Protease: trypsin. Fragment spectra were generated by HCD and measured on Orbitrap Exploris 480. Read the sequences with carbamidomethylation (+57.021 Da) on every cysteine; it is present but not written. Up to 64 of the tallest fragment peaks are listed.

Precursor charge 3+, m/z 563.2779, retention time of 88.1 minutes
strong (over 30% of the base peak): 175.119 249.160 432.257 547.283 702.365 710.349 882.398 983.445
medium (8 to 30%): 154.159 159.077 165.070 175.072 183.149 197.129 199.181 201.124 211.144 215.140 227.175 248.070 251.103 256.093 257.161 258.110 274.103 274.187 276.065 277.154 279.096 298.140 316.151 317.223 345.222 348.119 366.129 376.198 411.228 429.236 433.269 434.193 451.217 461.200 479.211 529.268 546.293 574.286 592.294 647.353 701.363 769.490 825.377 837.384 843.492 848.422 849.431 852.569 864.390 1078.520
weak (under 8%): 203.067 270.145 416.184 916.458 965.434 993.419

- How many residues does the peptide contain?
  15 residues in total.

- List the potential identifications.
  LYN[+0.9840]SILTGDYDSAVR (98%)

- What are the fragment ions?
  y1 175.119
y2 274.187
y3 345.222
y4 432.257
y5 547.283
y6 710.349
y7 825.377
y8 882.398
y9 983.445
b2 277.154
b4 479.211
b5 592.294
y2-17 257.161
y5-18 529.268
y8-18 864.390
y9-18 965.434
y10-18 1078.520
b4-18 461.200
b5-18 574.286
a2 249.160
a4 451.217
internal-TG 159.077
internal-N[+0.9840]S-28 175.072
internal-LT-18 197.129
internal-IL-28 199.181
internal-SI 201.124
internal-N[+0.9840]S 203.067
internal-LT 215.140
internal-IL 227.175
internal-YN[+0.9840]-28 251.103
internal-TGD-18 256.093
internal-TGD 274.103
internal-YN[+0.9840] 279.096
internal-N[+0.9840]SI-18 298.140
internal-N[+0.9840]SI 316.151
internal-YN[+0.9840]S-18 348.119
internal-YN[+0.9840]S 366.129
internal-N[+0.9840]SIL 429.236

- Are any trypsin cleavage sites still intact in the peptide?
  None were missed.

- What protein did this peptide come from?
  Low molecular mass lipoprotein PBMHPC-21 (P09337), residues 37 to 51; the same sequence is also encoded elsewhere (other genes: 7).

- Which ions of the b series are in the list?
  b2, b4 and b5.

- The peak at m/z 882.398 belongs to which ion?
  The ion y8 accounts for m/z 882.398: the last 8 residues (GDYDSAVR), charge 1+.